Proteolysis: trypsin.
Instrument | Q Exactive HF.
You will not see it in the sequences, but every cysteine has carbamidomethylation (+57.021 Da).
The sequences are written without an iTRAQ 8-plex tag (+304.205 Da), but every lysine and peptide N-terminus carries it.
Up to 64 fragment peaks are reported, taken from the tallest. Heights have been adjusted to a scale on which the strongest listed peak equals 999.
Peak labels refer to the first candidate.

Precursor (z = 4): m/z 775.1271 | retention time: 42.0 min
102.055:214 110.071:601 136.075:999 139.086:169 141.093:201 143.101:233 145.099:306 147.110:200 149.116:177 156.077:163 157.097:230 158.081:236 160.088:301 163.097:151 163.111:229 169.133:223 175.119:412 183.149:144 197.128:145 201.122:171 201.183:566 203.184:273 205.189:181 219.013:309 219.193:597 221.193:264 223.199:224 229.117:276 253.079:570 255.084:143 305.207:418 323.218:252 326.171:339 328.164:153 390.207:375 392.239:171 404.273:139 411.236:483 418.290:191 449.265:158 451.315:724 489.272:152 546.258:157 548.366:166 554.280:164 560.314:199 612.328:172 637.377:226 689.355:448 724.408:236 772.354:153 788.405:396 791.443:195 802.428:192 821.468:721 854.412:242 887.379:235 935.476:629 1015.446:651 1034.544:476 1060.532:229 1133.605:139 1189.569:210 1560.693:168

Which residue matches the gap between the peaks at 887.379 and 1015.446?
The gap is 128.067, which matches glutamine (Q), residue mass 128.059.

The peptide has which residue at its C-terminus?
Residue: lysine (K).

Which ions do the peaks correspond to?
136.075	immonium Y
451.315	y1
821.468	y5
1015.446	b6
411.236	y5 2+
326.171	int EPV
724.408	y4
887.379	b5
637.377	y3
102.055	immonium E
612.328	b3
392.239	b1
1560.693	b11
554.280	int PVEVE
449.265	b2
772.354	b4

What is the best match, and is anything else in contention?
SGYCDQPFTAEPVEVEYPSGEK (confidence 99%)